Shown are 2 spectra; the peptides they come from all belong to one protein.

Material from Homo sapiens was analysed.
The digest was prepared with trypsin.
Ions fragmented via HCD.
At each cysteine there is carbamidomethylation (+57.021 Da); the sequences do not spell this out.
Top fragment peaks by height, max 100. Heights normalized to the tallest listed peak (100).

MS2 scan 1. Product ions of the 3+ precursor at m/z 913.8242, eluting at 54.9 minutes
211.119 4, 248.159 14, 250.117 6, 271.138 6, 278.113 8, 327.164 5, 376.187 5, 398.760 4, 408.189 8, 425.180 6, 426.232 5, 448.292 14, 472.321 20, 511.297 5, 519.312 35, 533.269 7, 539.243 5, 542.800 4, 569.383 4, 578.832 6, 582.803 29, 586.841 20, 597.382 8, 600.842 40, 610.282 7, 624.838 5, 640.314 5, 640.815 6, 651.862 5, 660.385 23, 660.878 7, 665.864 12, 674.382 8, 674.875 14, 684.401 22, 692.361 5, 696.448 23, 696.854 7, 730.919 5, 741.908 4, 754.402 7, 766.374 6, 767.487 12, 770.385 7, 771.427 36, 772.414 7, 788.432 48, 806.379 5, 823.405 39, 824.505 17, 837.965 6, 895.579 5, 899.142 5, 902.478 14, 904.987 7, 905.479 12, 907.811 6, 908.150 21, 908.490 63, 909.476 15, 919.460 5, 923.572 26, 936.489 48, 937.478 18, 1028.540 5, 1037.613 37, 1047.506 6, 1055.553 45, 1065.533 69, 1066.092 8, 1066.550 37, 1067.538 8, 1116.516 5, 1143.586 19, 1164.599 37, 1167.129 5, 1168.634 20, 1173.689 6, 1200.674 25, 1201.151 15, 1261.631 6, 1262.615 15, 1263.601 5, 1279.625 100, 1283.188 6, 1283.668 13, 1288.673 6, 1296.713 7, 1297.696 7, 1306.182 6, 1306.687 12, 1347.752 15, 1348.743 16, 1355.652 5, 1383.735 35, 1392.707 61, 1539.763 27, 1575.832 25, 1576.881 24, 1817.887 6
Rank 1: ARKQIVAGVNYFLDVELGRTTCTK
Estimated probability: 0.99
Annotation: 211.119 b2-NH3; 248.159 y2; 250.117 internal NY-CO; 271.138 internal GVN; 278.113 internal NY; 376.187 internal FLD; 408.189 y3; 425.180 internal NYF; 519.312 b10++; 533.269 y9++; 539.243 internal YFLD; 569.383 a5; 582.803 y10++; 597.382 b5; 600.842 b11++; 610.282 y5; 640.314 y11++; 640.815 y11++ M+1; 665.864 b12-NH3++; 674.382 b12++; 696.448 b6; 696.854 y12++; 730.919 b13++; 767.487 b7; 770.385 y13++; 788.432 b14++; 806.379 y7-NH3; 823.405 y7; 824.505 b8; 837.965 b15++; 895.579 a9; 902.478 b16++; 907.811 parent-H2O+++; 908.150 parent-NH3+++; 908.490 parent-NH3+++ M+1; 919.460 y8-NH3; 923.572 b9; 936.489 y8; 1037.613 b10; 1065.533 y9; 1164.599 y10; 1200.674 b11; 1279.625 y11; 1288.673 b23-NH3++; 1347.752 b12; 1392.707 y12; 1539.763 y13

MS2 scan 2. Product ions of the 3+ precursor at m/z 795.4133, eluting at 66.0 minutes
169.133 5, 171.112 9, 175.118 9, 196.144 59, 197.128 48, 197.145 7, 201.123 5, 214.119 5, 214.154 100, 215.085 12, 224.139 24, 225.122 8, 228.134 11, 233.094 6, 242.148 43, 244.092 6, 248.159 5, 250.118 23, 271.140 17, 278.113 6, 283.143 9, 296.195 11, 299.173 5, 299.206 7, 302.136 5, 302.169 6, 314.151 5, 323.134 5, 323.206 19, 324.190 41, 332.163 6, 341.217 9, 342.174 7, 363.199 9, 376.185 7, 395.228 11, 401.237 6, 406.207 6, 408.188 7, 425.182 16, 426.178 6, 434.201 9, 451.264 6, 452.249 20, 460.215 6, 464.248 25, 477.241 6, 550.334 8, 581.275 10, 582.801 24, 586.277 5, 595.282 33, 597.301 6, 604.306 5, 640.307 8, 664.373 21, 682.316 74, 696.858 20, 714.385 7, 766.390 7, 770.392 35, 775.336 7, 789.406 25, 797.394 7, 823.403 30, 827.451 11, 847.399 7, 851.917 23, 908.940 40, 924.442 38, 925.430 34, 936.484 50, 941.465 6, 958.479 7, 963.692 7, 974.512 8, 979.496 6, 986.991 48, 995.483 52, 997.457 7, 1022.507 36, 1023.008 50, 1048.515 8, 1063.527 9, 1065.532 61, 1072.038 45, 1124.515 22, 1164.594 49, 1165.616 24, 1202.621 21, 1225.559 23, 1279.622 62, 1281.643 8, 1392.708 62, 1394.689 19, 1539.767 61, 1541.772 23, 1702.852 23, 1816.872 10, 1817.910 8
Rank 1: QIVAGVNYFLDVELGRTTCTK
Estimated probability: 0.99
Annotation: 171.112 internal VA; 214.119 internal VN; 214.154 a2; 224.139 b2-H2O; 225.122 b2-NH3; 228.134 internal VAG; 242.148 b2; 248.159 y2; 250.118 internal NY-CO; 271.140 internal GVN; 278.113 internal NY; 323.206 b3-H2O; 324.190 b3-NH3; 341.217 b3; 342.174 internal AGVN; 376.185 internal FLD; 395.228 b4-NH3; 408.188 y3; 425.182 internal NYF; 434.201 internal GVNY; 451.264 b5-H2O; 452.249 b5-NH3; 550.334 b6-H2O; 582.801 y10++; 640.307 y11++; 664.373 b7-H2O; 696.858 y12++; 766.390 y6; 770.392 y13++; 789.406 parent-H2O+++; 823.403 y7; 851.917 y14++; 908.940 y15++; 936.484 y8; 958.479 y16++; 974.512 b9-H2O; 986.991 y17++; 1022.507 y18++; 1023.008 y18++ M+1; 1048.515 y9-NH3; 1063.527 y19-NH3++; 1065.532 y9; 1072.038 y19++; 1164.594 y10; 1202.621 b11-H2O; 1279.622 y11; 1392.708 y12; 1539.767 y13; 1702.852 y14; 1816.872 y15

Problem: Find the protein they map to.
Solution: Cystatin-C (CST3, P01034).

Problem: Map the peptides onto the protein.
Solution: ARKQIVAGVNYFLDVELGRTTCTK (78-101), QIVAGVNYFLDVELGRTTCTK (81-101).

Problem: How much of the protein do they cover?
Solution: covered=24; length=146 residues; coverage=16%